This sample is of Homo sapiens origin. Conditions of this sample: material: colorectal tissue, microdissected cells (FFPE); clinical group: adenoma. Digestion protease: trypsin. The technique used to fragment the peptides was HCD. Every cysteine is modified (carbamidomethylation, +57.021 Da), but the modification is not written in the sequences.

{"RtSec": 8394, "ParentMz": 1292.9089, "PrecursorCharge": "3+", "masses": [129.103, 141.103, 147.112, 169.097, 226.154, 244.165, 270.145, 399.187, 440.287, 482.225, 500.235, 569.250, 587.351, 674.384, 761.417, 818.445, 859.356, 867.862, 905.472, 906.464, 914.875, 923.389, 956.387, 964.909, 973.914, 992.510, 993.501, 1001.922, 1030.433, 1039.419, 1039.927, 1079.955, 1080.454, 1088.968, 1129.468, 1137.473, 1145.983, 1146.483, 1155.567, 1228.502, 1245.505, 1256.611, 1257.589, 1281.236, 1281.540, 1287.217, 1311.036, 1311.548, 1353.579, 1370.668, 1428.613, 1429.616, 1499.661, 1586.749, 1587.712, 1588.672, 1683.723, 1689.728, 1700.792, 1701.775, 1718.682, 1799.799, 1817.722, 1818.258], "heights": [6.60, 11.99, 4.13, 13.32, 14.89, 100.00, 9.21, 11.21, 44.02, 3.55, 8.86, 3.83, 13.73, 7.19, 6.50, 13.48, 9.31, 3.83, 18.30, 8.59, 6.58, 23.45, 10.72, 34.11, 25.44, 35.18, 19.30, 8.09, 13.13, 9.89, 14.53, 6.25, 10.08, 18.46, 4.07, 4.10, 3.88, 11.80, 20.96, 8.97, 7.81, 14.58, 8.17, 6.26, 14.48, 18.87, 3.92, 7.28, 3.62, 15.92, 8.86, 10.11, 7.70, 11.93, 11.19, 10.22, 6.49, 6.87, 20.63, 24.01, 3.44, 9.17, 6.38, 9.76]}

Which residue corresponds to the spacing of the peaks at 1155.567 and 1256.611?
A residue mass of 101.048, that of threonine (T), matches the observed gap of 101.044.

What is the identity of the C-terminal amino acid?
Lysine, K.

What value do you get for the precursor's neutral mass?
3875.705 Da, which is the difference m/z − 1.00728 multiplied by 3.

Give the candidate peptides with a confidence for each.
PATETSMNTASHSLCEQTMVNSENTYSSGSSFPVPK
Confidence: 99%

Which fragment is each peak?
244.165,y2
440.287,y4
992.510,y10
964.909,b18-18^2
973.914,b18^2
923.389,b17^2
1155.567,y11
1700.792,y16
1287.217,parent-17^3
1088.968,b20^2
905.472,y9
1370.668,y13
226.154,y2-18
1256.611,y12
1039.927,b19^2 M+1
587.351,y5
818.445,y8
169.097,b2
1030.433,b19-18^2
141.103,a2
1586.749,y15
399.187,b4
1588.672,b15
1080.454,b20-17^2
1039.419,b19^2
859.356,b16^2
270.145,b3
500.235,b5
1428.613,y26-17^2
1245.505,b23-17^2
1311.548,b24^2 M+1
674.384,y6
129.103,y1-18
914.875,b17-17^2
761.417,y7
1683.723,y16-17
1079.955,b20-18^2
147.112,y1
1137.473,b21-17^2
1311.036,b24^2
1145.983,b21^2
569.250,b6-18
482.225,b5-18

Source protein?
Desmoglein-2 (DSG2, Q14126), residues 857 to 892.

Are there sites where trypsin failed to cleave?
No, none.

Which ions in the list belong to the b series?
b2, b3, b4, b5, b15, b16, b17, b18, b19, b20, b21 and b24.

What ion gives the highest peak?
The peak at m/z 244.165 is the ion y2, which here means the last 2 residues (PK), charge 1+.